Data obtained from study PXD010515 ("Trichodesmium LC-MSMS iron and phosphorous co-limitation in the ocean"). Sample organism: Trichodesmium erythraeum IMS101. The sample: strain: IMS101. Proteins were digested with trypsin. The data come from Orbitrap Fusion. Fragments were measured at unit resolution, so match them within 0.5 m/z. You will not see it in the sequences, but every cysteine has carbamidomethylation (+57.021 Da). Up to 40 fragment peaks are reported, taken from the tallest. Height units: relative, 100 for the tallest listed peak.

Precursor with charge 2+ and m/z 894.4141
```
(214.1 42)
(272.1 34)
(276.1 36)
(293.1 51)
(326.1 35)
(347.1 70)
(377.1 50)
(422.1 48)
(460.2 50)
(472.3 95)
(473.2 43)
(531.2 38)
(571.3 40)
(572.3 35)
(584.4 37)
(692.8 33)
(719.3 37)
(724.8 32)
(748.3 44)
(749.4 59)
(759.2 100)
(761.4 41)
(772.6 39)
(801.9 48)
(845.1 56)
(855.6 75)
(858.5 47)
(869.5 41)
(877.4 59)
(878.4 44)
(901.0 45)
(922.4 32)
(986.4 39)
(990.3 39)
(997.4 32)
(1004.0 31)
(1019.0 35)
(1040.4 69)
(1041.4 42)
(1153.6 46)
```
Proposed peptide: VNYEELYEGCALAEK
Confidence: 99%
Elemental formula: C78H118N18O28S
Bonds covered: 10 of 14
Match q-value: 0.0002
Measured neutral mass: 1786.814 Da
Order not fixed by the main ion series: E8-C10, E14-K15
Peaks accounted for: 347.1 y3, 1040.4 y9, 877.4 y8, 845.1 y14²⁺, 460.2 y4, 377.1 b3, 1153.6 y10, 748.3 y7 or b6, 214.1 b2, 1041.4 y9 M+1, 531.2 y5, 276.1 y2